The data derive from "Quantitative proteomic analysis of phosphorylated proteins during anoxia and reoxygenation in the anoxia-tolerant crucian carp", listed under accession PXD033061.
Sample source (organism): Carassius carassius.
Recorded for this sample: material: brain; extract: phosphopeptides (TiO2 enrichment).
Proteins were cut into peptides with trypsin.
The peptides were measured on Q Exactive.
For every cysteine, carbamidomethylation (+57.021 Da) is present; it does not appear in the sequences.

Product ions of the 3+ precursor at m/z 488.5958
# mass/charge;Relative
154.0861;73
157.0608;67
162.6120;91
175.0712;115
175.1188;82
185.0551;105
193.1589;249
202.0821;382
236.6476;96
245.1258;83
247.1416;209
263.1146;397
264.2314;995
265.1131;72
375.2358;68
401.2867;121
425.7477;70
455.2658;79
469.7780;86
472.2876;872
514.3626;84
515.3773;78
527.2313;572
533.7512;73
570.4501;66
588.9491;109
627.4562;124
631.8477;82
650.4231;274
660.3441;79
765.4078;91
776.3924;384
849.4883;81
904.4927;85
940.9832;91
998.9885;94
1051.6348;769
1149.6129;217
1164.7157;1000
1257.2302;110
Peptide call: SNILRQS[+79.9663]LPLSR
Estimated confidence: 99%
Alternatives: none in contention
Monoisotopic mass: 1462.7657 Da
Intensity explained: 45%
Observed mass: 1462.766 Da
Peak labels: y1 175.1188; b2-NH3 185.0551; b2 202.0821; y4 2+ 236.6476; y2-NH3 245.1258; y3 375.2358; y4-NH3 455.2658; y8-H3PO4 2+ 469.7780; y4 472.2876; y10 2+ 631.8477; y9-H3PO4 1051.6348; y9 1149.6129; y10-H3PO4 1164.7157